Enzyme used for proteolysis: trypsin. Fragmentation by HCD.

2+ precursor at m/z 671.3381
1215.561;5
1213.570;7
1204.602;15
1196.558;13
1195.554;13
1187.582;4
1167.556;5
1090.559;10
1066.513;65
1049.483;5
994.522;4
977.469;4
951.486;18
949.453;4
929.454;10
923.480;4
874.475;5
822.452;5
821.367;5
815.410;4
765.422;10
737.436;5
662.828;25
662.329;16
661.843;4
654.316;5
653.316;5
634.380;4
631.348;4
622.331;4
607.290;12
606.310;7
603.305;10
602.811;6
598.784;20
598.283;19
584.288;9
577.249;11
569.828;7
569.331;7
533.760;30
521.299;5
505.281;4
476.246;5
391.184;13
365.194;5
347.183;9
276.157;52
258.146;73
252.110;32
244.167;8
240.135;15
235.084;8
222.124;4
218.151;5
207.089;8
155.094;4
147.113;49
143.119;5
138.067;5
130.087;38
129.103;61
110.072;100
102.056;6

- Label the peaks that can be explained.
  y1 +K 147.113; y2 +E 276.157; y3 +D 391.184; y5 +GE 577.249; y7 +LM 821.367; y8 +R 977.469; y9 +I 1090.559; y10 +N 1204.602; y10²⁺ 602.811; b2 +HN 252.110; b3 +I 365.194; b4 +R 521.299; b5 +L 634.380; b6 +M 765.422; b8 +GE 951.486; b8²⁺ 476.246; b9 +D 1066.513; b9²⁺ 533.760; b10 +E 1195.554; b10²⁺ 598.283; y1-H2O 129.103; y1-NH3 130.087; y2-H2O 258.146; y10-NH3 1187.582; b2-NH3 235.084; b3-H2O 347.183; b9-NH3 1049.483; a10 1167.556; prec-H2O²⁺ 662.329; prec-NH3²⁺ 662.828; imm(E) 102.056; imm(H) 110.072; b10²⁺ isotope 598.784; b10 isotope 1196.558

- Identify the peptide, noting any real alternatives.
  HNIRLMGEDEK
Probability correct: 0.99

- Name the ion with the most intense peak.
  The peak at m/z 110.072 comes from imm(H), that is, the immonium ion of histidine.

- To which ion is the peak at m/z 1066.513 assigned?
  m/z 1066.513 is labelled b9, which refers to the first 9 residues (HNIRLMGED), charge 1+.

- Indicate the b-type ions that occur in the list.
  b2, b3, b4, b5, b6, b8, b9 and b10.

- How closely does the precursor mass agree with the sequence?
  The calculated m/z comes out at 671.3326, for an error of +8.2 ppm.